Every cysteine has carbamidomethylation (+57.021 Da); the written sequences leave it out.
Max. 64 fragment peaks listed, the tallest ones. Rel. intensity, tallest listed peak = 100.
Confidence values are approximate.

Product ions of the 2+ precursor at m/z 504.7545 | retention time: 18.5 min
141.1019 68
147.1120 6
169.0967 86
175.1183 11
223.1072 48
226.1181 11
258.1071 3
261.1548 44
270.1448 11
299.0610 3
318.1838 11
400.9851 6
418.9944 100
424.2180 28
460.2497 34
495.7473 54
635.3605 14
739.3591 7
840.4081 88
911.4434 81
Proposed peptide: PATSEVYNK (confident, 99%)
Modifications: none; Chemical formula: C44H69N11O16; Bonds covered: 6 of 8; Termini: one end was not made by the enzyme; Order not fixed by the main ion series: S4-V6
Matched peaks: a2 141.1019, y1 147.1120, b2 169.0967, y2 261.1548, b3 270.1448, y3 424.2180, precursor-18(2+) 495.7473, y6 739.3591, y7 840.4081, y8 911.4434

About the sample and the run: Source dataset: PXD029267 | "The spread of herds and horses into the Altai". The sample: organism: Homo sapiens; material: dental calculus (ancient). Peptides were produced with trypsin as the protease. The experiment used Q Exactive HF as its mass spectrometer.